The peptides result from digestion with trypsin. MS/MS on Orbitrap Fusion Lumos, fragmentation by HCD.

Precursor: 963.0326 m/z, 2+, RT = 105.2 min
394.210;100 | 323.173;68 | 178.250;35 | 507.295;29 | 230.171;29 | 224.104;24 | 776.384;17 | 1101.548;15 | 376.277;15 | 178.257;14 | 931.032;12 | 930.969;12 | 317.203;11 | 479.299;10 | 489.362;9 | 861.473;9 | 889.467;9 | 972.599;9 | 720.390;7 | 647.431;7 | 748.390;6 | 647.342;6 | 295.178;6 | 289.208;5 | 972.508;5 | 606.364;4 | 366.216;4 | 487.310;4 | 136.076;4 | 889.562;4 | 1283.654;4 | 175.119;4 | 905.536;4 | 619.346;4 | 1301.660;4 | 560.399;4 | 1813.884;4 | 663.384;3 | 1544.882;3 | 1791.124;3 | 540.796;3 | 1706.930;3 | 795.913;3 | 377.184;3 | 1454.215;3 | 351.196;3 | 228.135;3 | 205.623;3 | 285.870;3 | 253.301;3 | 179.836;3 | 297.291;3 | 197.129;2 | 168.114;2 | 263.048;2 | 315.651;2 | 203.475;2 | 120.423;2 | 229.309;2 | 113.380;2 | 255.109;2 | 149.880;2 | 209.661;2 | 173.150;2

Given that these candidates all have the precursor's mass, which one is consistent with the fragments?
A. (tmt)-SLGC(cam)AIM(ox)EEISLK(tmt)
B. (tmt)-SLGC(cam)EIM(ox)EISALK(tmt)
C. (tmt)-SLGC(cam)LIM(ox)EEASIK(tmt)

It's B: (tmt)-SLGC(cam)EIM(ox)EISALK(tmt).

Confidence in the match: 99%
Assignments: 230.171 [cleaved tag], 776.384 [b5], 1101.548 [b8-CH4SO], 376.277 [y1], 931.032 [parent-CH4SO++], 317.203 [b1], 489.362 [y2], 861.473 [a6], 889.467 [b6], 972.599 [y7-CH4SO], 647.431 [y4], 748.390 [y11++], 647.342 [b4], 289.208 [a1], 972.508 [b7-CH4SO], 487.310 [b3], 889.562 [y6], 619.346 [a4], 1301.660 [b10-CH4SO], 560.399 [y3]